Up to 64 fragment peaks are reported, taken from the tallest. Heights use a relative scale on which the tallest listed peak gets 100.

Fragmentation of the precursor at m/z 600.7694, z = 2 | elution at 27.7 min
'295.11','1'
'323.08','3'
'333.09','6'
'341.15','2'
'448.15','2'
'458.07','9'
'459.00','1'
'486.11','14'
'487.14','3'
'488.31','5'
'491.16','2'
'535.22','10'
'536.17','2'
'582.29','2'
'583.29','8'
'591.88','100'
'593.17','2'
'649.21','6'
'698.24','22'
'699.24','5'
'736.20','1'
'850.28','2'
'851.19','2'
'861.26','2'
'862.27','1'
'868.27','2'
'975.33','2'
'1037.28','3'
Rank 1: QPGGYYSDWK
Certainty: 99%
Modifications: none
Chemical formula: C56H73N13O17
Monoisotopic mass: 1199.5247 Da
Bond coverage: 6 of 9
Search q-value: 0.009
Fragment annotation: 323.08 -> b(4)-NH3 | 333.09 -> y(2) | 448.15 -> y(3) | 486.11 -> b(5)-NH3 | 487.14 -> b(5)-NH3+i | 488.31 -> y(8)²⁺ | 535.22 -> y(4) | 536.17 -> y(4)+i | 591.88 -> precursor-H2O²⁺ | 649.21 -> b(6)-NH3 | 698.24 -> y(5) | 699.24 -> y(5)+i | 736.20 -> b(7)-NH3 | 850.28 -> b(8)-H2O | 851.19 -> b(8)-NH3 | 861.26 -> y(6) | 862.27 -> y(6)+i | 868.27 -> b(8) | 975.33 -> y(8) | 1037.28 -> b(9)-NH3

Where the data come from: Note that the data were acquired on Orbitrap Fusion ETD with CID fragmentation. Fragment masses are of low resolution, good to about 0.5 m/z. Origin: chemical peptide synthesis.